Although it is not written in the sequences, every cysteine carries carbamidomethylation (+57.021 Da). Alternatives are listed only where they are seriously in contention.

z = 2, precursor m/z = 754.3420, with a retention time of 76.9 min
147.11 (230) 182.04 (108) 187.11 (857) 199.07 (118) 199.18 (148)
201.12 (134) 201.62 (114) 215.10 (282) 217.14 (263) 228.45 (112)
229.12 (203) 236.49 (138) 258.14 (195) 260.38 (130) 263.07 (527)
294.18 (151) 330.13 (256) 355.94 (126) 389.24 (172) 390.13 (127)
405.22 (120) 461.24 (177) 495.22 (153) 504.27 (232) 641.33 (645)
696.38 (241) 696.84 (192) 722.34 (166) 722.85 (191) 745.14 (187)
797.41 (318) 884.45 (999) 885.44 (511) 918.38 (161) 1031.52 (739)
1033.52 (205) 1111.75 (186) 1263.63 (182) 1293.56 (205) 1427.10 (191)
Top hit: DVDM(+15.99)FSGVHDIEK
Certainty: 0.99
PTMs: oxidation on M4; Molecular formula: C64H98N16O24S; Calculated mass: 1506.6661 Da; Precursor mass error: +2.2 ppm; Protein: Phosphate-specific transport system accessory protein PhoU (B9G79_13525, A0A1Z3NAQ3); Residues: 38-50; Species: Bdellovibrio bacteriovorus; Residues the ladder does not order: D1-V2, G7-V8, I11-E12
Peak assignments: 147.11: y1, 389.24: y3, 504.27: y4, 641.33: y5, 797.41: y7, 884.45: y8, 1031.52: y9, 215.10: b2, 330.13: b3, 258.14: y2-18, 187.11: a2, 722.34: precursor-64^2, 229.12: int. DI, 263.07: int. DM(+15.99), 495.22: int. HDIE

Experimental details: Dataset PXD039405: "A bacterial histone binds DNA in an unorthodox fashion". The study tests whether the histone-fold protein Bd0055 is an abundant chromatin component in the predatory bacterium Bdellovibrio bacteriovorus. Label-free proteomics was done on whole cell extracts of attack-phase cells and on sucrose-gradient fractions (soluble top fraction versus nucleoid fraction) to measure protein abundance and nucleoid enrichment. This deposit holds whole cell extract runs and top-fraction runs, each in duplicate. Conditions of this sample: organism: Bdellovibrio bacteriovorus; material: cells; extract: whole cell extract; method: Q Exactive, HCD, 120 min gradient. Protease for the digest: trypsin. Fragmentation | HCD.